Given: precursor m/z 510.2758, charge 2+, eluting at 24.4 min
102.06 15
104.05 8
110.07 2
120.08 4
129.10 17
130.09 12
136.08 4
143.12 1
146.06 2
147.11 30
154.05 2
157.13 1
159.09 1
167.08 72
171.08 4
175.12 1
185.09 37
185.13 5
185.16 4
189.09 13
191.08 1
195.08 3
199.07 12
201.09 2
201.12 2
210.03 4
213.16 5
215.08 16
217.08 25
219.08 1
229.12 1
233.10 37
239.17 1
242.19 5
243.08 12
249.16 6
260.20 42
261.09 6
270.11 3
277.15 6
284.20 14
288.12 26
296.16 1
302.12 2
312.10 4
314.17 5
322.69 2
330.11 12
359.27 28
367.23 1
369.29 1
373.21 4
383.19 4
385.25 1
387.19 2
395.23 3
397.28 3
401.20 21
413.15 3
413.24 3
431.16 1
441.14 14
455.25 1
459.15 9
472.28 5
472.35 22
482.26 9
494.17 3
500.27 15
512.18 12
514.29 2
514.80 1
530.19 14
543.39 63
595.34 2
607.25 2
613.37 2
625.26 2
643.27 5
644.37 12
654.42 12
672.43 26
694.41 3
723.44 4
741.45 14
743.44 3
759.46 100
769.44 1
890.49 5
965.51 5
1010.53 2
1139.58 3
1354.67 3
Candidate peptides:
* EMSEALVLK [0.99]
Modifications: none
Calculated mass: 1018.5369 Da
Bonds covered: 8 of 8
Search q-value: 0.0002
Species: Acanthamoeba castellanii
Observed mass: 1018.537 Da
Order not fixed by the main ion series: none
Annotation: [(102.06, "a1"), (104.05, "M immonium"), (129.10, "y1-18"), (130.09, "y1-17"), (147.11, "y1"), (157.13, "internal-AL-28"), (185.13, "internal-AL"), (185.16, "internal-LV-28"), (189.09, "internal-SE-28"), (191.08, "internal-MS-28"), (199.07, "internal-SE-18"), (201.09, "internal-EA"), (213.16, "internal-LV"), (217.08, "internal-SE"), (219.08, "internal-MS"), (233.10, "a2"), (242.19, "y2-18"), (243.08, "b2-18"), (260.20, "y2"), (261.09, "b2"), (270.11, "internal-SEA-18"), (284.20, "internal-ALV"), (288.12, "internal-SEA"), (296.16, "internal-EAL-18"), (314.17, "internal-EAL"), (330.11, "b3-18"), (359.27, "y3"), (397.28, "internal-ALVL"), (401.20, "internal-SEAL"), (413.24, "internal-EALV"), (459.15, "b4-18"), (472.35, "y4"), (530.19, "b5-18"), (543.39, "y5"), (643.27, "b6-18"), (654.42, "y6-18"), (672.43, "y6"), (741.45, "y7-18"), (759.46, "y7"), (890.49, "y8")]

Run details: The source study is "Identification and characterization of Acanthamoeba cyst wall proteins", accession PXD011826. The sample material stems from Acanthamoeba castellanii str. Neff. Proteomic identification of cyst wall proteins of Acanthamoeba castellanii from purified mature cyst walls. Biological replicates were digested in solution or in gel with trypsin or chymotrypsin and analysed by LC-MS/MS to identify lectin families. Sample conditions: strain: Neff; material: purified mature cyst walls. Enzyme: trypsin.